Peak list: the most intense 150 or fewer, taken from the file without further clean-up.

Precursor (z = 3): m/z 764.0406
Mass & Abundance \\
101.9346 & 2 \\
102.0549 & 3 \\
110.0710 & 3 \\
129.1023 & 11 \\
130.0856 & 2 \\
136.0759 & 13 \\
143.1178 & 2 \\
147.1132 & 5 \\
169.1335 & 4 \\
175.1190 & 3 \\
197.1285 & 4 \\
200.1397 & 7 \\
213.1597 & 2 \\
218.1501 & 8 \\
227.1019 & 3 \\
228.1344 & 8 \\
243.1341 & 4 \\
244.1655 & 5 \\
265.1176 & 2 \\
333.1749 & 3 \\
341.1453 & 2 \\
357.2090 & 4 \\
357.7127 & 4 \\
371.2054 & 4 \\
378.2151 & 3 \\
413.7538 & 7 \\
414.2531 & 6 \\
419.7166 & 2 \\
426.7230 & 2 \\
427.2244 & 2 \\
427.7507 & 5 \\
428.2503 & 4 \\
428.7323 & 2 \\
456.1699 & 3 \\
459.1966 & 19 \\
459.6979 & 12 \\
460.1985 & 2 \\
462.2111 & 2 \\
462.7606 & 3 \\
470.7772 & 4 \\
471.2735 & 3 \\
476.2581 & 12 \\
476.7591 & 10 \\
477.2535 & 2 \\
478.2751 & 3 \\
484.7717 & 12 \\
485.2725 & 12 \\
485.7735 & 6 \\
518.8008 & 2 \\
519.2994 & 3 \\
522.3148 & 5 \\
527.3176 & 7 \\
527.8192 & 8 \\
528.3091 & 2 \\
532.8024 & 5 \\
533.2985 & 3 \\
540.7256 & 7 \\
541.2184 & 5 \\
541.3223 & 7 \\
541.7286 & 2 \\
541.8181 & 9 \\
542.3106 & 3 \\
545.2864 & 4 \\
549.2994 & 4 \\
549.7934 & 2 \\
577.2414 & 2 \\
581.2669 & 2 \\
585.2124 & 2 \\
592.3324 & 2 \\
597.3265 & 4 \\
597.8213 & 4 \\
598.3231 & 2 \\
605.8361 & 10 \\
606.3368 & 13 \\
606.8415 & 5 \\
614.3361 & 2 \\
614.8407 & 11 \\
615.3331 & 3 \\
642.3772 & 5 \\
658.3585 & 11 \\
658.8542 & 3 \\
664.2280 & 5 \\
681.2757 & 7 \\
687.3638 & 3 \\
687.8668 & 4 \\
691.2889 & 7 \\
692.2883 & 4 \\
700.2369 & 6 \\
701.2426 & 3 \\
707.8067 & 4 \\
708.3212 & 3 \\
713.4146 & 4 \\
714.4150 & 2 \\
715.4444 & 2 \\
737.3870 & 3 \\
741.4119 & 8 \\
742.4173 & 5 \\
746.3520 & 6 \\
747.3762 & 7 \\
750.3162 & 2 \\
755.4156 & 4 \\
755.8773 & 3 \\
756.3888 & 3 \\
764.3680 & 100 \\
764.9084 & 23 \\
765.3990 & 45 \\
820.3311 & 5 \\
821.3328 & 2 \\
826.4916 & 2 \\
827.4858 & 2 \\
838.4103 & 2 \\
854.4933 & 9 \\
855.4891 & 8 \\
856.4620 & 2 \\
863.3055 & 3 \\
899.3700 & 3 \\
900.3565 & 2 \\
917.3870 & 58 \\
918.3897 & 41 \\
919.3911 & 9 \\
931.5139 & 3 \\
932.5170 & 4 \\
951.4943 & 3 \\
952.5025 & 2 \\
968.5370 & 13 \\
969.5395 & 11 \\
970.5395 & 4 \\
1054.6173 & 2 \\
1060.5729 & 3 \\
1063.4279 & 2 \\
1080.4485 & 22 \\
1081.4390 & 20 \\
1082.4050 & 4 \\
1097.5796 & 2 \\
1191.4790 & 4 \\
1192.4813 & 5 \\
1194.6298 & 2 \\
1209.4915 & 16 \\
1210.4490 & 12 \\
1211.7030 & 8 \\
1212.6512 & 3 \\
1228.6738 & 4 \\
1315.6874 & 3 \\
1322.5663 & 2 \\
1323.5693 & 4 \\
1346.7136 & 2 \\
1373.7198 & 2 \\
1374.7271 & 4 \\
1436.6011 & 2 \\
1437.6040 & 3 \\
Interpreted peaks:
147.11,y1 +K
218.15,y2 +A
333.17,y3 +D
577.24,y5 +DE
691.29,y6 +N
820.33,y7 +E
917.39,y8 +P
459.20,y8++
1080.45,y9 +Y
540.73,y9++
1209.49,y10 +E
1322.57,y11 +I
545.29,b4
741.41,b6 +PV
371.21,b6++
854.49,b7 +L
427.75,b7++
968.54,b8 +N
484.77,b8++
605.84,b10++ +IE
1373.72,b11 +Y
687.36,b11++
129.10,y1-H2O
130.09,y1-NH3
200.14,y2-H2O
899.37,y8-H2O
900.36,y8-NH3
1063.43,y9-NH3
1191.48,y10-H2O
476.26,b8-NH3++
532.80,b9-NH3++
597.33,b10-NH3++
713.41,a6
169.13,PV-CO internal
197.13,PV internal
213.16,VL internal
227.10,PE internal
228.13,LN internal
243.13,IE internal
341.15,PEN internal
456.17,PEND internal
585.21,PENDE internal
102.05,immonium E
136.08,immonium Y
428.25,b7++ 13C
459.70,y8++ 13C
460.20,y8++ 13C2
476.76,b8-NH3++ 13C
485.27,b8++ 13C
485.77,b8++ 13C2
606.34,b10++ 13C
606.84,b10++ 13C2
687.87,b11++ 13C
692.29,y6 13C
714.42,a6 13C
742.42,b6 13C
821.33,y7 13C
855.49,b7 13C
918.39,y8 13C
919.39,y8 13C2
969.54,b8 13C
970.54,b8 13C2
1192.48,y10-H2O 13C
Suggested sequence: RKEMPVLNIEYPENDEDAK
Estimated probability: 0.99
Runners-up: n/a
PTMs: none
Formula: C98H156N26O35S
Calculated mass: 2289.0947 Da
Explained intensity: 49%
Bond coverage: 13 of 18
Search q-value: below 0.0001
Source protein: Conserved hypothetical archaeal protein (MMP0312, Q6M0F9)
Protein's organism: Methanococcus maripaludis
Order taken from the database: R1-M4, P5-V6, D15-E16

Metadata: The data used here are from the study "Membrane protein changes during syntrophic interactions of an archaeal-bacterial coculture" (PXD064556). The study's record names Nitratidesulfovibrio vulgaris str. Hildenborough and Methanococcus maripaludis S2. Recorded for this sample: treatment: monoculture; material: whole cells; medium: CCMA medium, anaerobic, 37 °C; time: stationary phase. The enzyme used for digestion was trypsin. MS/MS on Orbitrap Exploris 480, fragmentation by HCD.